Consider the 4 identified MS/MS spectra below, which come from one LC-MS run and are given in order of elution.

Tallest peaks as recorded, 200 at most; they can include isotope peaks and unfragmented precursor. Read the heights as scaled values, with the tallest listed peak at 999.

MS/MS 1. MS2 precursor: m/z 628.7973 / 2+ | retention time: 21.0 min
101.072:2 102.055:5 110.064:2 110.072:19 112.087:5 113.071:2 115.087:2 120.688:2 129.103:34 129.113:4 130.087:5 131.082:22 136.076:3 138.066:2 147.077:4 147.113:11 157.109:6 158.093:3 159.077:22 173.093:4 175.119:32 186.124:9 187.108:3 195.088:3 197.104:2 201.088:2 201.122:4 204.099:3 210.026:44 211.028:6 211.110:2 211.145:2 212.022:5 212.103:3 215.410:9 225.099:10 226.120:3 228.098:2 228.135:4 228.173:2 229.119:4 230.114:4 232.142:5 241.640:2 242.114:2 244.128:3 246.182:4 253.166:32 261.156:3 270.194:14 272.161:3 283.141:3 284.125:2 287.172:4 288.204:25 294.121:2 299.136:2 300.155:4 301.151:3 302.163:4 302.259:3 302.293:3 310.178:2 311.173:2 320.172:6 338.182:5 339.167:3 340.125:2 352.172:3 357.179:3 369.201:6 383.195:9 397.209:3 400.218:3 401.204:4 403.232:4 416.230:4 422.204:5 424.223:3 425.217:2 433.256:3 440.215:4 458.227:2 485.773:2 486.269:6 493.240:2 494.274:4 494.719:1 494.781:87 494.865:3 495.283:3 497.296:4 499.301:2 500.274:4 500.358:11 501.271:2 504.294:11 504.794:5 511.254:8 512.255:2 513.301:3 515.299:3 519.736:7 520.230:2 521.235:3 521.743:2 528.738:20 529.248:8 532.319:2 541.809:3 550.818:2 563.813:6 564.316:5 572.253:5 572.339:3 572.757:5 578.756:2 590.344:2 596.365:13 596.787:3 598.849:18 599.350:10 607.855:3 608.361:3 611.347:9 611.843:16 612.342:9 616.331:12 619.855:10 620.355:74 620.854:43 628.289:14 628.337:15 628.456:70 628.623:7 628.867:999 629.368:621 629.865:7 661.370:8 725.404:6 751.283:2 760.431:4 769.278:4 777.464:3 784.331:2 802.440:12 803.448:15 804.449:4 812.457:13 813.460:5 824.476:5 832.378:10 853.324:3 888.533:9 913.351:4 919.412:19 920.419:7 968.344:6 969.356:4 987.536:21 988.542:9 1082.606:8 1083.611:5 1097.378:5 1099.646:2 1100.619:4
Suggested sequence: LSHSGEQDDLR - secure, 99%
Formula: C50H81N17O21 | Monoisotopic mass: 1255.5793 Da | Matched intensity: 7% | Bonds covered: 7 of 10 | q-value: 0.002 | Protein's organism: Ectocarpus siliculosus | Neutral mass: 1255.580 Da
Ion assignments: 175.119 y1 +R; 288.204 y2 +L; 403.232 y3 +D; 832.378 y7; 919.412 y8 +S; 528.738 y9++ +H; 572.253 y10++ +S; 201.122 b2 +LS; 338.182 b3 +H; 425.217 b4 +S; 157.109 y1-H2O; 158.093 y1-NH3; 519.736 y9-H2O++; 520.230 y9-NH3++; 320.172 b3-H2O; 101.072 imm(Q); 102.055 imm(E); 110.072 imm(H); 112.087 imm(R-NH3); 129.113 imm(R); 572.757 y10++ isotope; 920.419 y8 isotope
Likely interfering peptide: LRYVEVKHGR, charge 2, m/z 628.86; its peaks: 232.142 y2; 270.194 b2; 369.201 y3; 433.256 b3; 497.296 y4; 532.319 b4; 596.365 y5; 661.370 b5; 725.404 y6; 760.431 b6; 824.476 y7; 888.533 b7; 987.536 y8; 1082.606 b9

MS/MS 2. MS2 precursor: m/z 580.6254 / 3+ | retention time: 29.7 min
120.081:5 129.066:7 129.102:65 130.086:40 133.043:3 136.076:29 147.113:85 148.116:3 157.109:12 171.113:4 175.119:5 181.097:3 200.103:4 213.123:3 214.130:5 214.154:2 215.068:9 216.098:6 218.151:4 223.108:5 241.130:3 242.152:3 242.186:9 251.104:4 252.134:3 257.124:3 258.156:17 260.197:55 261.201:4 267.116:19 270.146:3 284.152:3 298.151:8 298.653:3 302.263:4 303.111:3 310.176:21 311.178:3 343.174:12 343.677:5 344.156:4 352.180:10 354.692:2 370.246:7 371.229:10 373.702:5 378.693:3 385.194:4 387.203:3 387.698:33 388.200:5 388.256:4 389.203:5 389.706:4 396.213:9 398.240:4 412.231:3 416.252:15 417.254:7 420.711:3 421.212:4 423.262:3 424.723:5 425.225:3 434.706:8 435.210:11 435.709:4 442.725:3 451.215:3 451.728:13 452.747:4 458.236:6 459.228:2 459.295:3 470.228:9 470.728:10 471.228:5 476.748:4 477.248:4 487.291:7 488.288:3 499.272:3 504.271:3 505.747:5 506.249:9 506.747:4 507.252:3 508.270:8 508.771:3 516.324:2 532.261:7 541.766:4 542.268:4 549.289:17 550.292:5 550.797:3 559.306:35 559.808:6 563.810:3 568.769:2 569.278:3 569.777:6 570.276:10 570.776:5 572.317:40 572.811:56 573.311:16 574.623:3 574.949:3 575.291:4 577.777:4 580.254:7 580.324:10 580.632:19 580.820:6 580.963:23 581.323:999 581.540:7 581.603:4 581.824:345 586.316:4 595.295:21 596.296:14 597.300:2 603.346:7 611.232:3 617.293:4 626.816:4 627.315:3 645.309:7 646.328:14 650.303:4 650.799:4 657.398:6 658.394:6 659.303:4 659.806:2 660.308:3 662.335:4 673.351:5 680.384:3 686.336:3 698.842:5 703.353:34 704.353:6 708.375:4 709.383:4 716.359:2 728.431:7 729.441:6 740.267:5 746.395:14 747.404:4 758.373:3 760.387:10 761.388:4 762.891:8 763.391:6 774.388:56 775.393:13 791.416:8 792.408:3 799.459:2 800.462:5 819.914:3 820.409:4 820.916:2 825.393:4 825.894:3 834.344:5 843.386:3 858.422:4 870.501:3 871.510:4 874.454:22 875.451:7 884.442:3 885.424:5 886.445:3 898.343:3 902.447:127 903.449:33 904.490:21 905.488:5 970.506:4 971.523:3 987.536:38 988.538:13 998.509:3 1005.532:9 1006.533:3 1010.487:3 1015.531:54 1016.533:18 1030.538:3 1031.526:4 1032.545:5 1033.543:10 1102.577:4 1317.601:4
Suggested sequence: TNKRTESYSSYIYK - secure, 99%
Formula: C77H118N20O26 | Monoisotopic mass: 1738.8526 Da | Matched intensity: 11% | Bonds covered: 10 of 13 | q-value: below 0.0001 | Protein's organism: Ectocarpus siliculosus | Neutral mass: 1738.854 Da
Ion assignments: 147.113 y1 +K; 310.176 y2 +Y; 423.262 y3 +I; 586.316 y4 +Y; 673.351 y5 +S; 760.387 y6 +S; 1010.487 y8 +SY; 505.747 y8++; 698.842 y11++ +RTE; 762.891 y12++ +K; 819.914 y13++ +N; 216.098 b2 +TN; 577.777 b10++; 1317.601 b11 +Y; 659.303 b11++; 129.102 y1-H2O; 130.086 y1-NH3; 568.769 b10-H2O++; 650.303 b11-H2O++; 574.623 p-H2O+++; 574.949 p-NH3+++; 136.076 imm(Y); 148.116 y1 isotope; 311.178 y2 isotope; 650.799 b11-H2O++ isotope; 659.806 b11++ isotope; 660.308 b11++ 2nd isotope; 761.388 y6 isotope; 763.391 y12++ isotope; 820.409 y13++ isotope; 820.916 y13++ 2nd isotope

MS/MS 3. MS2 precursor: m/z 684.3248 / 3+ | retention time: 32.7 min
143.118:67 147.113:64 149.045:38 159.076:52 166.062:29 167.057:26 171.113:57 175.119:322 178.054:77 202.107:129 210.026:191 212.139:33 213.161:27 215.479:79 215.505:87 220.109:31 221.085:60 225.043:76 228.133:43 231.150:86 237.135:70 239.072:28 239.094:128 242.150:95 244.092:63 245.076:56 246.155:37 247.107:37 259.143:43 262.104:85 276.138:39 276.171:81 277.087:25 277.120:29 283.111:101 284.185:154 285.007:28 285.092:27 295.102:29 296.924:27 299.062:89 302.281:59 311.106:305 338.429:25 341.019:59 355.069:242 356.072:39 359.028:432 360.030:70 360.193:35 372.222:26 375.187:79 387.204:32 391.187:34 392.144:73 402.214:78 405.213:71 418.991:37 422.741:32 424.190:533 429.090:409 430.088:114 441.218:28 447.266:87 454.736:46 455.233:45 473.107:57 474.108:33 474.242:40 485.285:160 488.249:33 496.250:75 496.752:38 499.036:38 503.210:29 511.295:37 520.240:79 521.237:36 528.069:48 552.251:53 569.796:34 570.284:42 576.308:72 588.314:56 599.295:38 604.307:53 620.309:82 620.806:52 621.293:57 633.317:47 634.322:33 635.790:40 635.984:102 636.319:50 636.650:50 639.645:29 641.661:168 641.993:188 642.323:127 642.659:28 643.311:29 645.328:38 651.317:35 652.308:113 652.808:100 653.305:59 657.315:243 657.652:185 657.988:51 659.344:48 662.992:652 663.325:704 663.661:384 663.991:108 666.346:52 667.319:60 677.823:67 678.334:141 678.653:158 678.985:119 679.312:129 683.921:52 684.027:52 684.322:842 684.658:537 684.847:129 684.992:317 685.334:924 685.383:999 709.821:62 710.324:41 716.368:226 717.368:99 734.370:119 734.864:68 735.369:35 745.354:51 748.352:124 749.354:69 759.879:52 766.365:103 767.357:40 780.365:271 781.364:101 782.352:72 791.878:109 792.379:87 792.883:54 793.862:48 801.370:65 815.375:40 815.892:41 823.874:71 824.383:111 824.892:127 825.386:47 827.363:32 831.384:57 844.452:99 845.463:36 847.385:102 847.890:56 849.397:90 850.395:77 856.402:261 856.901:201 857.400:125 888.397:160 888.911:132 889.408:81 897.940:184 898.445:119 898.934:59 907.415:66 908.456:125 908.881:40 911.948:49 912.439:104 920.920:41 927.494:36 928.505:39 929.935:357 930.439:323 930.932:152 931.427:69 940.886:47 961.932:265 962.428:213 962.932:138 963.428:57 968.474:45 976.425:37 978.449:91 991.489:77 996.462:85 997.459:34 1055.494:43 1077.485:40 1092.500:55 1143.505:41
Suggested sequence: KFEDIDTFM[Oxidation]KGM[Oxidation]ESGKR - secure, 99%
Formula: C87H139N23O30S2 | Monoisotopic mass: 2049.9500 Da | Matched intensity: 44% | Bonds covered: 13 of 16 | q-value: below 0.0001 | Protein's organism: Ectocarpus siliculosus | Neutral mass: 2049.953 Da
Ion assignments: 175.119 y1 +R; 447.266 y4 +SGK; 576.308 y5 +E; 780.365 y7 +GM[Oxidation]; 908.456 y8 +K; 454.736 y8++; 1055.494 y9 +M[Oxidation]; 652.308 y11++ +TF; 709.821 y12++ +D; 766.365 y13++ +I; 823.874 y14++ +D; 888.397 y15++ +E; 961.932 y16++ +F; 276.171 b2 +KF; 405.213 b3 +E; 520.240 b4 +D; 633.317 b5 +I; 748.352 b6 +D; 849.397 b7 +T; 996.462 b8 +F; 1143.505 b9 +M[Oxidation]; 659.344 y6-CH4SO; 716.368 y7-CH4SO; 991.489 y9-CH4SO; 620.309 y11-CH4SO++; 677.823 y12-CH4SO++; 734.370 y13-CH4SO++; 791.878 y14-CH4SO++; 856.402 y15-CH4SO++; 929.935 y16-CH4SO++; 259.143 b2-NH3; 387.204 b3-H2O; 503.210 b4-NH3; 831.384 b7-H2O; 978.449 b8-H2O; 968.474 a8; 662.992 p-CH4SO+++; 678.653 p-NH3+++; 684.322 p+++; 392.144 FED internal; 455.233 y8++ isotope; 620.806 y11-CH4SO++ isotope; 634.322 b5 isotope; 652.808 y11++ isotope; 653.305 y11++ 2nd isotope; 663.325 p-CH4SO+++ isotope; 663.661 p-CH4SO+++ 2nd isotope; 663.991 p-CH4SO+++ 3rd isotope; 678.985 p-NH3+++ isotope; 684.658 p+++ isotope; 684.992 p+++ 2nd isotope; 710.324 y12++ isotope; 717.368 y7-CH4SO isotope; 749.354 b6 isotope; 781.364 y7 isotope; 792.379 y14-CH4SO++ isotope; 792.883 y14-CH4SO++ 2nd isotope; 850.395 b7 isotope; 856.901 y15-CH4SO++ isotope; 857.400 y15-CH4SO++ 2nd isotope; 930.439 y16-CH4SO++ isotope; 962.428 y16++ isotope; 962.932 y16++ 2nd isotope; 963.428 y16++ 3rd isotope; 997.459 b8 isotope

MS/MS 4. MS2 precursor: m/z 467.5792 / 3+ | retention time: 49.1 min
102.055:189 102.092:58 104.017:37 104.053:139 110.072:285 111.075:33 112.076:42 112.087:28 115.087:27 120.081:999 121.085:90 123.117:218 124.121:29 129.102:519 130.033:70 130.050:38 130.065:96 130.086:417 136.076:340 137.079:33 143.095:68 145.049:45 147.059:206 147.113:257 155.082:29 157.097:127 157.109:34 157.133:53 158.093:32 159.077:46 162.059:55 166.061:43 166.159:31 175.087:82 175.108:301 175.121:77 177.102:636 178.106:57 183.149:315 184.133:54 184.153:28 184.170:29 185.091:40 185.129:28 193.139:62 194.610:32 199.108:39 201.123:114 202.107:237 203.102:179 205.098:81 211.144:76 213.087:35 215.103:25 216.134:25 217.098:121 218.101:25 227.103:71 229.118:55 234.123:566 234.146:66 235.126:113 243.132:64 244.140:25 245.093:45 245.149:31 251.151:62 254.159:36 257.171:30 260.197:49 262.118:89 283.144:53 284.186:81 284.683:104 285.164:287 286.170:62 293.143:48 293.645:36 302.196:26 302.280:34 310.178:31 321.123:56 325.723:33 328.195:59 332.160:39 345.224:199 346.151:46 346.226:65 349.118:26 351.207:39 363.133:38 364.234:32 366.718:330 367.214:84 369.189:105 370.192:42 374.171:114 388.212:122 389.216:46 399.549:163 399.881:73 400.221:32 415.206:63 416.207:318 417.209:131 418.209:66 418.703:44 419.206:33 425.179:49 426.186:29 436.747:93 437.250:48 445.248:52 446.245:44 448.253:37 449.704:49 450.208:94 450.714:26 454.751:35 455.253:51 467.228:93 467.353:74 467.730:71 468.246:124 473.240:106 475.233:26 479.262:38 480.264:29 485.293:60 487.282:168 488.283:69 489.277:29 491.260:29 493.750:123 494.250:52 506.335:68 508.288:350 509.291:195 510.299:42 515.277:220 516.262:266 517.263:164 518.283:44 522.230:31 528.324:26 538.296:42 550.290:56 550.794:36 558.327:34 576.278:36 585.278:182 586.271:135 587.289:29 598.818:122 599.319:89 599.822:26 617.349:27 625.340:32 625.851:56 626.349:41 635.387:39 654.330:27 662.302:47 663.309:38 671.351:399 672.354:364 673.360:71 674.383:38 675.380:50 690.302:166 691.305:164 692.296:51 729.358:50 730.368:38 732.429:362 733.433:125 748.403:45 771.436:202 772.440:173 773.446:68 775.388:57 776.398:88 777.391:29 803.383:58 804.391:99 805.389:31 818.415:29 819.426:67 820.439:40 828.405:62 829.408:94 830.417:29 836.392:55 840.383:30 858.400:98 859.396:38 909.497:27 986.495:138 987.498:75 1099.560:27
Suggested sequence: GFPIKENFTGYK - secure, 99%
Formula: C67H97N15O18 | Monoisotopic mass: 1399.7136 Da | Matched intensity: 25% | Bonds covered: 7 of 11 | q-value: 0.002 | Protein's organism: Ectocarpus siliculosus | Neutral mass: 1399.716 Da
Ion assignments: 147.113 y1 +K; 310.178 y2 +Y; 729.358 y6; 858.400 y7 +E; 986.495 y8 +K; 493.750 y8++; 550.290 y9++ +I; 598.818 y10++ +P; 399.549 y10+++; 205.098 b2 +GF; 129.102 y1-H2O; 130.086 y1-NH3; 840.383 y7-H2O; 177.102 a2; 102.055 imm(E); 120.081 imm(F); 136.076 imm(Y); 121.085 imm(F) isotope; 137.079 imm(Y) isotope; 178.106 a2 isotope; 399.881 y10+++ isotope; 494.250 y8++ isotope; 550.794 y9++ isotope; 599.319 y10++ isotope; 599.822 y10++ 2nd isotope; 859.396 y7 isotope; 987.498 y8 isotope
Likely interfering peptide: NFYYGIR, charge 2, m/z 466.73; its peaks: 175.121 y1; 262.118 b2; 345.224 y3; 508.288 y4; 671.351 y5; 818.415 y6

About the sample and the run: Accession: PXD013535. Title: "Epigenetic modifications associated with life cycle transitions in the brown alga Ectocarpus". organism=Ectocarpus siliculosus. Sample conditions: strain: Ec32; material: histones from isolated nuclei; extract: acid-extracted histones, SDS-PAGE gel band, protease digest. Peptides were generated by digestion with trypsin. Spectra were acquired by HCD fragmentation; the instrument was Q Exactive HF-X.